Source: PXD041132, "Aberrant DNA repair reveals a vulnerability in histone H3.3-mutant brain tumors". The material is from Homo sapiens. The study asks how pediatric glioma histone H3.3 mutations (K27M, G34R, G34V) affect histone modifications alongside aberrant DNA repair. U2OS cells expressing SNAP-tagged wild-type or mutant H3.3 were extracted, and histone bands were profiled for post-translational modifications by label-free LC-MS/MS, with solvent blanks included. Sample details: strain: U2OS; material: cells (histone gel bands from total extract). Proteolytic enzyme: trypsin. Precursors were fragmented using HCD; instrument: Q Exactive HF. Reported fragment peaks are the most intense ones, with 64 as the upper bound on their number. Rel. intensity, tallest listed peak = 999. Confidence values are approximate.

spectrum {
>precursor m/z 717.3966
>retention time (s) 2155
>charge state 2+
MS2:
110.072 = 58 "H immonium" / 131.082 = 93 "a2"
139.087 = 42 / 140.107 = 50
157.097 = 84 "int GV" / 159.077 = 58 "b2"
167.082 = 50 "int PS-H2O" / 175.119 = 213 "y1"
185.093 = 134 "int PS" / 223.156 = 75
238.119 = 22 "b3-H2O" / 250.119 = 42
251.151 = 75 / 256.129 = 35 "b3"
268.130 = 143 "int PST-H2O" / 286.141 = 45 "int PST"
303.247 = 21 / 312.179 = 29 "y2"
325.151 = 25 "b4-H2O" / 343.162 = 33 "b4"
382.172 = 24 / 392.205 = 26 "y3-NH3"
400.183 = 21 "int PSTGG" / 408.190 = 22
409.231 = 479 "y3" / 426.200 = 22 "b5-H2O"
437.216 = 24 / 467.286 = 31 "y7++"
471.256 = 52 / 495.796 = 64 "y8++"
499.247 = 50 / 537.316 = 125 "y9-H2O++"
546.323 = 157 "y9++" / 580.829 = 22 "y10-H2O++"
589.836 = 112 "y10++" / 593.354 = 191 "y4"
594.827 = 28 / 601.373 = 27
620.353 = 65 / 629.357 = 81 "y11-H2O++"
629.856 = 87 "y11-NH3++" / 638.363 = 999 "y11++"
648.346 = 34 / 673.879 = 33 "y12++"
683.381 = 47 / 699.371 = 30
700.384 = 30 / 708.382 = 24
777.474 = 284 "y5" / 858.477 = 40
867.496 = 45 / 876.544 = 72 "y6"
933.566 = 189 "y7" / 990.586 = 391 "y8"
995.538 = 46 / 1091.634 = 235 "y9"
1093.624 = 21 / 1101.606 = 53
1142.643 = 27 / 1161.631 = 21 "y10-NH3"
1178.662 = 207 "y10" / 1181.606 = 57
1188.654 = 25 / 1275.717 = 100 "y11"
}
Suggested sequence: SAPSTGGVK(prop)K(prop)PHR (90%)
Theoretical neutral mass: 1432.7787 Da
Precursor error: -0.0 ppm
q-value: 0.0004
Protein match: Histone H3.3 (H3-3A, P84243)
Location: 29-41
Species: Homo sapiens
Neutral mass: 1432.779 Da
Stretches of unproven order: none